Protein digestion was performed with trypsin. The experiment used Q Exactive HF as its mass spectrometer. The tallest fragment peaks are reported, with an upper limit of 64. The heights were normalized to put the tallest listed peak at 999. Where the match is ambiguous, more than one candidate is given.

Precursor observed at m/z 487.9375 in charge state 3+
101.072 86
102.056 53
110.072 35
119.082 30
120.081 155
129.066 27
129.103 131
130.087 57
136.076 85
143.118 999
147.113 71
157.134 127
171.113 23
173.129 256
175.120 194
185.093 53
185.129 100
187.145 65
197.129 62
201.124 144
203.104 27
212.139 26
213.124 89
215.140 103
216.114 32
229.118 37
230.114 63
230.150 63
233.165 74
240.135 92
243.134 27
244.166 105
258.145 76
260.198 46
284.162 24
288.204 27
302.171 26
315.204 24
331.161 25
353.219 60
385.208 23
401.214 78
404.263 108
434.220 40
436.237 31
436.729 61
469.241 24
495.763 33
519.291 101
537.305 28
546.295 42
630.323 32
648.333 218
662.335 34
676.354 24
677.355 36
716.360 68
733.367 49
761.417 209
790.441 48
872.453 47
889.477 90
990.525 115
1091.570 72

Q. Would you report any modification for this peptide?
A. Yes, the peptide has carbamidomethylation on the N-terminus.

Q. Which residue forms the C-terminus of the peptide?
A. Arginine, i.e. R.

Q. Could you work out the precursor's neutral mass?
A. M = (m/z − 1.00728) × 3 = 1460.791 Da.

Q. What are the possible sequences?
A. [+57.0215]-ISLTTQLEDTKR (85%)

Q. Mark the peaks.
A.
101.072: Q immonium
102.056: E immonium
143.118: a1
171.113: b1
173.129: int(SL-28)
175.120: y1
185.093: int(TT-18)
187.145: int(LT-28)
197.129: int(LT-18)
201.124: int(SL)
203.104: int(TT)
215.140: int(LT)
230.114: int(TQ)
230.150: a2
240.135: b2-18
243.134: int(LE)
258.145: b2
284.162: int(SLT-18)
302.171: int(SLT)
331.161: int(TTQ)
353.219: b3-18
404.263: y3
436.237: y7-18^2+
436.729: y7-17^2+
495.763: y8^2+
519.291: y4
546.295: y9^2+
630.323: y5-18
648.333: y5
761.417: y6
872.453: y7-17
889.477: y7
990.525: y8
1091.570: y9